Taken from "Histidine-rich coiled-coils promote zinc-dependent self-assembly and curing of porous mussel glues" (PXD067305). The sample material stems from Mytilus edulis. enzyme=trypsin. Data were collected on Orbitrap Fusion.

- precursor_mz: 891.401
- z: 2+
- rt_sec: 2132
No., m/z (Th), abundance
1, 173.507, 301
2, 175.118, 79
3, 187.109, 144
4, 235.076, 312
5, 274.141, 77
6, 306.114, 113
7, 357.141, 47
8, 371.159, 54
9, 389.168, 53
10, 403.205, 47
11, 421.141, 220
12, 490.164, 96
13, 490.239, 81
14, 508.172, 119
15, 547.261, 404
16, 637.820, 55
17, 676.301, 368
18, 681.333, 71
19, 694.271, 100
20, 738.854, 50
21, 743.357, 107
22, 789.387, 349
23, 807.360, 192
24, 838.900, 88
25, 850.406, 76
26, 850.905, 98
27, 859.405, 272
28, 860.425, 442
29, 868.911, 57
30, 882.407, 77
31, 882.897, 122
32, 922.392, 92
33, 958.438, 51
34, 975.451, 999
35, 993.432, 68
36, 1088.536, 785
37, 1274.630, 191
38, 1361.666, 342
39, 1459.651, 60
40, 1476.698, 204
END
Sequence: M(ox)SADSK(cm)IDALEGSNNR
Confidence: 0.75
Could also be: none close
Ion assignments: {"y1": 175.118, "y3": 403.205, "y4": 490.239, "y5": 547.261, "y6": 676.301, "y7": 789.387, "y8": 860.425, "y9": 975.451, "y10": 1088.536, "y11": 1274.630, "y11²⁺": 637.820, "y12": 1361.666, "y12²⁺": 681.333, "y13": 1476.698, "y13²⁺": 738.854, "b2": 235.076, "b3": 306.114, "b4": 421.141, "b5": 508.172, "b6": 694.271, "b7": 807.360, "b8": 922.392, "b9": 993.432, "y9-NH3": 958.438, "y13-NH3": 1459.651, "b4-CH4SO": 357.141, "b5-H2O": 490.164, "b7-CH4SO": 743.357, "precursor-CH4SO²⁺": 859.405, "precursor-H2O²⁺": 882.407, "precursor-NH3²⁺": 882.897, "SK(cm) internal": 274.141, "DSK(cm)-H2O internal": 371.159, "DSK(cm) internal": 389.168}